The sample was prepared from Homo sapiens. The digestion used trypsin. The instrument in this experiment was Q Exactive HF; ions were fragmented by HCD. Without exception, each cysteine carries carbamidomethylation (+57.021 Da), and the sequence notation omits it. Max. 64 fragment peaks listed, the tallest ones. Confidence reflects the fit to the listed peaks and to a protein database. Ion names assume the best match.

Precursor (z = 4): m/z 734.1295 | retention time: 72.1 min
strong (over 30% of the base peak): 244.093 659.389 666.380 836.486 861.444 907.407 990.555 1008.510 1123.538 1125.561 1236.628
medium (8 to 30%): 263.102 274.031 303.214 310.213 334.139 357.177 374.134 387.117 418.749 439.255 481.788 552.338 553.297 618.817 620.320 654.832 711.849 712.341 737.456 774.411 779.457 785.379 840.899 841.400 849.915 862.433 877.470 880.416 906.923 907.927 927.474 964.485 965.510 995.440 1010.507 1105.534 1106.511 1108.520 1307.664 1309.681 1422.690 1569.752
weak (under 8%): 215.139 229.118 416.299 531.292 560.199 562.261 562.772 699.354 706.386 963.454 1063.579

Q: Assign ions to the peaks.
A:
* 303.21 = y2
* 416.30 = y3
* 659.39 = y5
* 774.41 = y6
* 861.44 = y7
* 1008.51 = y8
* 1123.54 = y9
* 1236.63 = y10
* 618.82 = y10 2+
* 1307.66 = y11
* 1422.69 = y12
* 711.85 = y12 2+
* 1569.75 = y13
* 785.38 = y13 2+
* 906.92 = y15 2+
* 963.45 = y16 2+
* 310.21 = b3
* 552.34 = b5
* 666.38 = b6
* 779.46 = b7
* 836.49 = b8
* 1105.53 = y9-H2O
* 1106.51 = y9-NH3
* 840.90 = y14-NH3 2+
* 1125.56 = y20-H2O 2+
* 990.56 = b10-H2O
* 215.14 = int. TL
* 229.12 = int. LD
* 244.09 = int. EN
* 263.10 = int. FD
* 334.14 = int. FDA
* 357.18 = int. IEN
* 439.26 = int. PVIE
* 553.30 = int. PVIEN

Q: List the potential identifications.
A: IPVIENLGATLDQFDAIDFSDNEIRK - near certain

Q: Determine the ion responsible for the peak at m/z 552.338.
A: Assignment for m/z 552.338: b5, i.e. the first 5 residues (IPVIE), charge 1+.

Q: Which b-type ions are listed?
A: b3, b5, b6, b7 and b8.

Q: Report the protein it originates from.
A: U2 small nuclear ribonucleoprotein A' (SNRPA1, P09661), residues 31 to 56.